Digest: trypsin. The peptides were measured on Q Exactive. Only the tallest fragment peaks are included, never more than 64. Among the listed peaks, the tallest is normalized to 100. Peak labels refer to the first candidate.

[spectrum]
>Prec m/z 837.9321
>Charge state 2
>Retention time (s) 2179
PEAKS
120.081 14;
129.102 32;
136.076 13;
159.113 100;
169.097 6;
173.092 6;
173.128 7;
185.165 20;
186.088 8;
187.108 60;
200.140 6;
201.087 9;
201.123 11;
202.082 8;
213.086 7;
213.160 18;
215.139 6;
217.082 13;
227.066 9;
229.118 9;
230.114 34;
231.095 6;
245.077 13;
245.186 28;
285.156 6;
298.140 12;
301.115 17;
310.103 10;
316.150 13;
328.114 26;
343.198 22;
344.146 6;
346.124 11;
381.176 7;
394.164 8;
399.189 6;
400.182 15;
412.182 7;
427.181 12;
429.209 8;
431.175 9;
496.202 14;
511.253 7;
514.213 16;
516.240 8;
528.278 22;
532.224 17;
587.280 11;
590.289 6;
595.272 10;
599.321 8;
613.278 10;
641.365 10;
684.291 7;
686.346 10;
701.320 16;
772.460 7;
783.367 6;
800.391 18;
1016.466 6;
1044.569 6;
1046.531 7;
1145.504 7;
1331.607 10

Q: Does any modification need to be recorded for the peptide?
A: None to report.

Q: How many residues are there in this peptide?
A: It has 16 residues.

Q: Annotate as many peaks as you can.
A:
245.186,y2+
772.460,y7+
1044.569,y10+
187.108,b2+
316.150,b3+
431.175,b4+
532.224,b5+
1331.607,b13+
169.097,b2-H2O+
298.140,b3-H2O+
514.213,b5-H2O+
613.278,b6-H2O+
159.113,a2+
285.156,internal-GQV
301.115,internal-DGQ
328.114,internal-EDT-H2O
344.146,internal-VED
346.124,internal-EDT
400.182,internal-DGQV
429.209,internal-KDGQ

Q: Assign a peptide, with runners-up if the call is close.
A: {"SVEDTVNSAKDGQVIL": "almost certain"}

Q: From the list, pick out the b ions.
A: b2, b3, b4, b5 and b13.

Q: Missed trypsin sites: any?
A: The number of missed sites is 1: after K10.